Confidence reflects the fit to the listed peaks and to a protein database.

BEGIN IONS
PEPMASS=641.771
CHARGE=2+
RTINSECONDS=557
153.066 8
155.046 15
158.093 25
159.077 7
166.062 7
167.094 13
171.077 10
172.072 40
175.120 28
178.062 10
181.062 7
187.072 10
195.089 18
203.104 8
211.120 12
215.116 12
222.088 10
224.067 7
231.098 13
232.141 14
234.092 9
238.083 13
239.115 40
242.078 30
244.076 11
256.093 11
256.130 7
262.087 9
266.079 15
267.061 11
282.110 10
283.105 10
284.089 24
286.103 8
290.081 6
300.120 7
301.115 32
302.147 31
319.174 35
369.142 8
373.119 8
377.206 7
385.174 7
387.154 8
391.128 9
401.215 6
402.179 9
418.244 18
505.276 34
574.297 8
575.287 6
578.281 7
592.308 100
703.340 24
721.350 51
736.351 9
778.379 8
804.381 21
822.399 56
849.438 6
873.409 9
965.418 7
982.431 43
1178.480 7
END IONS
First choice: NGEC(+57.02)TESSVSGR
Estimated confidence: 0.99
PTMs: carbamidomethylation on C4 | Chemical formula: C47H79N17O23S | Theoretical neutral mass: 1281.5255 Da | Matched intensity: 67% | Neutral mass: 1281.527 Da
Ion assignments:
155.05 b2-NH3+
158.09 y1-NH3+
159.08 internal GE-CO
172.07 b2+
175.12 y1+
187.07 internal GE
203.10 internal TE-CO
215.12 y2-NH3+
231.10 internal TE
232.14 y2+
234.09 internal C(+57.02)T-CO
244.08 internal C(+57.02)T-H2O
262.09 internal C(+57.02)T
283.11 b3-H2O+
284.09 b3-NH3+
290.08 internal EC(+57.02)
301.12 b3+
302.15 y3-NH3+
319.17 y3+
373.12 internal EC(+57.02)T-H2O
391.13 internal EC(+57.02)T
401.22 y4-NH3+
418.24 y4+
505.28 y5+
574.30 y6-H2O+
575.29 y6-NH3+
592.31 y6+
703.34 y7-H2O+
721.35 y7+
804.38 y8-H2O+
822.40 y8+
982.43 y9+

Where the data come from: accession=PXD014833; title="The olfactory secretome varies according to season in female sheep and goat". The study's record names Capra hircus and Ovis aries. The peptides come from proteins digested with trypsin. Measurements were performed with Q Exactive as the instrument.